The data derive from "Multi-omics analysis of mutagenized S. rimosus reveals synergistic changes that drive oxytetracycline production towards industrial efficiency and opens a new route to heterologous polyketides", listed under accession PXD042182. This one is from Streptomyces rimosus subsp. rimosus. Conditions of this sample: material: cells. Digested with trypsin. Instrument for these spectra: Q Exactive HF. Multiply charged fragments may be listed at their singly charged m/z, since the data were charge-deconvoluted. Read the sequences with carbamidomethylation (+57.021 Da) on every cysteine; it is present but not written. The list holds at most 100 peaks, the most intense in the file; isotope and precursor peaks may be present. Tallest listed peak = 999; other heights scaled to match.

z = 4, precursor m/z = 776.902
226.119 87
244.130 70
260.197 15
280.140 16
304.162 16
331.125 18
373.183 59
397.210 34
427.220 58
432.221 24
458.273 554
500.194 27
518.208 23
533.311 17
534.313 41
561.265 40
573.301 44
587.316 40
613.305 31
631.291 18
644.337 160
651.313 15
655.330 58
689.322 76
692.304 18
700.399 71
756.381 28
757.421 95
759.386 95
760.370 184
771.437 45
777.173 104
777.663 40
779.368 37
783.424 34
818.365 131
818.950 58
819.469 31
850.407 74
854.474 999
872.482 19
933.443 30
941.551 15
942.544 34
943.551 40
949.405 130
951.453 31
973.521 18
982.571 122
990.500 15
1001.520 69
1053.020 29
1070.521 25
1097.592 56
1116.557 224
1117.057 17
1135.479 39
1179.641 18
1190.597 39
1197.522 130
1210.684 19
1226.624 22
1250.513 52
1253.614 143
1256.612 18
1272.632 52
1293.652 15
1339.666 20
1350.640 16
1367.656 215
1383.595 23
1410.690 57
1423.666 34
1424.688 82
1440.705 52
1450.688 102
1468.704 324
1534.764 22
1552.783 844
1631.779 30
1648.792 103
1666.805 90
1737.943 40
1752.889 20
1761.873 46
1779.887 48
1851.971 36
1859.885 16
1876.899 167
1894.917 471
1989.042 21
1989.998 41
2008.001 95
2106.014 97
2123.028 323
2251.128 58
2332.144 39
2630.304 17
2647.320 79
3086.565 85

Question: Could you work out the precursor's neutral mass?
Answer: The calculation (m/z − 1.00728) × 4 returns 3103.579 Da.

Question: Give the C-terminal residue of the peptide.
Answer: Arginine (R)

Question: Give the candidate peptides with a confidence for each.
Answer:
1. RTDLTIATEDHNTPTLDIDKPIADPVSR (99%)

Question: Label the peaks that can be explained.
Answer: 854.474: y8, 458.273: y4, 1894.917: b17, 1468.704: b13, 2123.028: b19, 1116.557: b10, 1367.656: b12, 1876.899: b17-H2O, 644.337: y6, 1253.614: b11, 982.571: y9, 1648.792: b15-H2O, 1450.688: b13-H2O, 2106.014: b19-NH3, 2008.001: b18, 757.421: y7, 1666.805: b15, 2647.320: b24, 700.399: b6, 244.130: internal DK, 1001.520: b9, 373.183: b3, 2251.128: b20, 818.950: y15++, 655.330: internal PTLDID, 427.220: internal PTLD, 1097.592: y10, 1440.705: a13, 1779.887: b16, 1761.873: b16-H2O, 771.437: b7, 573.301: y5, 1989.998: b18-H2O, 587.316: b5, 1737.943: y16, 1851.971: y17, 397.210: internal PIAD, 1053.020: b19-H2O++, 1989.042: y18, 1339.666: a12, 1210.684: y11, 872.482: b8, 2630.304: b24-NH3, 1350.640: b12-NH3

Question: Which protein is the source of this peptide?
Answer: 3-isopropylmalate dehydratase large subunit (leuC2, A0ABY3YYR6), residues 53 to 80.

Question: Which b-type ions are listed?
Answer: b3, b5, b6, b7, b8, b9, b10, b11, b12, b13, b15, b16, b17, b18, b19, b20 and b24.

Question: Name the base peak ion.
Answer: Peak at m/z 854.474, assigned y8: the last 8 residues (PIADPVSR), charge 1+.